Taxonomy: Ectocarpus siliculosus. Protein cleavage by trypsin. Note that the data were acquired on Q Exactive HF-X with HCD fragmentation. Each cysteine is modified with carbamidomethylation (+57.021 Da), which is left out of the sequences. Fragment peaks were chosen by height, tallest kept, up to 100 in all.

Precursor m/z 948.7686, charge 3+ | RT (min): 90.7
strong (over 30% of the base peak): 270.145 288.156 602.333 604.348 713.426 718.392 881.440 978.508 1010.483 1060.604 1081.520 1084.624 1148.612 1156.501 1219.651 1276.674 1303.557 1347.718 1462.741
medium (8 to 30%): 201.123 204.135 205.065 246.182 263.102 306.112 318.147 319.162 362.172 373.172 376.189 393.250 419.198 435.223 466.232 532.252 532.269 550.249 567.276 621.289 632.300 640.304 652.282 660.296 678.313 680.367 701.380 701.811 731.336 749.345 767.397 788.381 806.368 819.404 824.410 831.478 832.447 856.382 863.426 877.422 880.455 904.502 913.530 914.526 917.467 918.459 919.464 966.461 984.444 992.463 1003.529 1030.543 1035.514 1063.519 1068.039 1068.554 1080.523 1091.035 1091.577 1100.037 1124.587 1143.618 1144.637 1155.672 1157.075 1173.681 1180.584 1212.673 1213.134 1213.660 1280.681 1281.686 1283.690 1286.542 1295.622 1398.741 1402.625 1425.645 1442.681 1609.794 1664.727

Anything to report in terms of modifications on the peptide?
Yes. Present: deamidation on N27.

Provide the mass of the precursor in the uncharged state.
Applying (m/z − 1.00728) × 3 yields 2843.284 Da.

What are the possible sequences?
* VGPNSGQSEGAGDFVFDVAEGGSLTFN[+0.9840]GK | 0.99

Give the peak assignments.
[(204.135, "y2+"), (319.162, "y3+"), (362.172, "int(DFV)"), (466.232, "y4+"), (532.252, "y11-H2O++"), (550.249, "y5-NH3+"), (567.276, "y5+"), (640.304, "b7+"), (680.367, "y6+"), (767.397, "y7+"), (824.410, "y8+"), (856.382, "b9+"), (863.426, "y9-H2O+"), (881.440, "y9+"), (966.461, "y19++"), (984.444, "b11+"), (992.463, "y10-H2O+"), (1010.483, "y10+"), (1063.519, "y11-H2O+"), (1081.520, "y11+"), (1156.501, "b13+"), (1180.584, "y12+"), (1286.542, "b14-NH3+"), (1295.622, "y13+"), (1303.557, "b14+"), (1402.625, "b15+"), (1425.645, "y14-NH3+"), (1442.681, "y14+"), (1664.727, "b17+")]

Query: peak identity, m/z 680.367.
m/z 680.367 is y6+: the last 6 residues (LTFNGK), charge 1+.

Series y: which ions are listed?
y2, y3, y4, y5, y6, y7, y8, y9, y10, y11, y12, y13, y14 and y19.

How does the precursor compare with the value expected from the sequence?
Referenced to the computed m/z of 948.7701, the error is -1.6 ppm.